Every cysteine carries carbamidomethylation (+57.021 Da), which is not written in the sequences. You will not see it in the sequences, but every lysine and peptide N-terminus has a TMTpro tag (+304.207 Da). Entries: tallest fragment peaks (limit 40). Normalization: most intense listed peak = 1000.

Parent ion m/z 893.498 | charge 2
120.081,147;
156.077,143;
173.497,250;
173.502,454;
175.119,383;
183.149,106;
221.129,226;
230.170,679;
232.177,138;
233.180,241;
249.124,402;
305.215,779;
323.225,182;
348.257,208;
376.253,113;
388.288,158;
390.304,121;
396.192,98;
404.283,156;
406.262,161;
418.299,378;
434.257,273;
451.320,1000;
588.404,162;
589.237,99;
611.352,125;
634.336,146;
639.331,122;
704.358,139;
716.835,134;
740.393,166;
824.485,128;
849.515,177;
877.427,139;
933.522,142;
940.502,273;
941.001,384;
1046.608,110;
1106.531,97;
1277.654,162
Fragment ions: 451.32 = y1 | 611.35 = y2 | 740.39 = y3 | 434.26 = b1 | 634.34 = b3 | 933.52 = b6 | 1046.61 = b7 | 406.26 = a1 | 305.22 = cleaved tag
Top hit: EAEVSLLECK
Posterior probability: 99%
Modifications: only the fixed ones
Share of listed intensity explained: 31%
Bonds covered: 6 of 9
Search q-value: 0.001
Protein match: E3 ubiquitin-protein ligase NHLRC1 (Nhlrc1, Q6IMG5)
Protein positions: 15-24
Measured neutral mass: 1784.981 Da

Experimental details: The biological source of the sample is Rattus norvegicus. The sample: material: whole brain. Protein cleavage by trypsin. MS instrument: Orbitrap Fusion | fragmentation: HCD.